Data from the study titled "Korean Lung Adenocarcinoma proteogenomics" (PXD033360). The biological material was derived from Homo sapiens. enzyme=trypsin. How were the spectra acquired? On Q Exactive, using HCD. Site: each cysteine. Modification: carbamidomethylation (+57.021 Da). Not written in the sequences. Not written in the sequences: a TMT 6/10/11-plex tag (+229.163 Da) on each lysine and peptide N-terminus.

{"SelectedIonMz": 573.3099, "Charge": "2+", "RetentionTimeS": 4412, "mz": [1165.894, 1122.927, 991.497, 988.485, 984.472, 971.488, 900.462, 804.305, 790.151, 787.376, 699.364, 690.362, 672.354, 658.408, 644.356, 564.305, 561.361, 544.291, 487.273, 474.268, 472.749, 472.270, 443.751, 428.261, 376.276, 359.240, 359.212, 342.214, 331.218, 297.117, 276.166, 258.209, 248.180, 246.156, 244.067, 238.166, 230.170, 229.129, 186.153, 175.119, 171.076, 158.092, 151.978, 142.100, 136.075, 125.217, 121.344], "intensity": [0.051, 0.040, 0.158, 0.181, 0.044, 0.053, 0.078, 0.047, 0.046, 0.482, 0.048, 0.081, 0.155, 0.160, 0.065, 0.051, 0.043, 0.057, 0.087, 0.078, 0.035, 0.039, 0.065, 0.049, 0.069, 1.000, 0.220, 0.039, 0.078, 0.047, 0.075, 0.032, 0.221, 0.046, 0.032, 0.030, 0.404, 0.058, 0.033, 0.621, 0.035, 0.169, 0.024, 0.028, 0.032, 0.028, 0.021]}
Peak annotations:
* 158.092 = y(1)-NH3
* 175.119 = y(1)
* 229.129 = y(2)-NH3
* 230.170 = intact tag
* 246.156 = y(2)
* 331.218 = a(1)
* 342.214 = y(3)-NH3
* 359.212 = b(1)
* 359.240 = y(3)
* 474.268 = y(4)
* 487.273 = b(2)
* 544.291 = b(3)
* 564.305 = parent-H2O++
* 644.356 = a(4)
* 672.354 = b(4)
* 787.376 = b(5)
* 900.462 = b(6)
Peptide matches:
- EQGQN(deam)LAR (0.99)
Chemical formula: C44[13C]4H81N14[15N]O17 | Theoretical neutral mass: 1144.6039 Da | Mass error: +1.1 ppm | Residues the ladder does not order: none